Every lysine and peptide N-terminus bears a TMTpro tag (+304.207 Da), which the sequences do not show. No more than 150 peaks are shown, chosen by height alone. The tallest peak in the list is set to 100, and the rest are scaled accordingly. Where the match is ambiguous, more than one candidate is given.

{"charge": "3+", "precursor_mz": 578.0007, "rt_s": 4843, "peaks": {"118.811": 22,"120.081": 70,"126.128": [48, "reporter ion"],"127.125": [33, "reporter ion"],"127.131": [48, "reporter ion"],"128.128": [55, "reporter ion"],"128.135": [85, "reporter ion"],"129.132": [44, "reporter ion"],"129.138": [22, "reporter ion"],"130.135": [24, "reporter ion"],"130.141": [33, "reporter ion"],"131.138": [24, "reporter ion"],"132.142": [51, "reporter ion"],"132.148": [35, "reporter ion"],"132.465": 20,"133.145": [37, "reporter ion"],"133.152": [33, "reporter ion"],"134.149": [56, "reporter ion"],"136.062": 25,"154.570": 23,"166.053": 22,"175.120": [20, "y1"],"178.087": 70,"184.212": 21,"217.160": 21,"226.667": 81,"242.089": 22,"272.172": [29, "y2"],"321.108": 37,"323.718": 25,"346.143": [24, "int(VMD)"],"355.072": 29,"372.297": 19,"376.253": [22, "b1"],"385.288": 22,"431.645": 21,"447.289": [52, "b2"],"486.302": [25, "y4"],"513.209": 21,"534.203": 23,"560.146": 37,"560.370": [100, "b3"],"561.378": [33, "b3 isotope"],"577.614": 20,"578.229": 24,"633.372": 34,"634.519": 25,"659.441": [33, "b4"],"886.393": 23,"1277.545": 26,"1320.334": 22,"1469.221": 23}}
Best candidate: AALVMDLIDLTPR
Estimated confidence: very strong
PTMs: only the fixed ones | Chemical formula: C71[13C]7H135N17[15N]2O22S | Bonds covered: 7 of 12 | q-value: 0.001 | Protein: Histone-lysine N-methyltransferase, H3 lysine-36 specific (NSD1, Q96L73) | Location: 2452-2464 | Species: Homo sapiens | Measured neutral mass: 1730.980 Da

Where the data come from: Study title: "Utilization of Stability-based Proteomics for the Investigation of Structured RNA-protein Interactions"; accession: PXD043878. Organism(s): Homo sapiens. Sample conditions: strain: LNCaP; material: nuclear lysate. Protein digestion was performed with trypsin. Measured on Orbitrap Exploris 480 (HCD).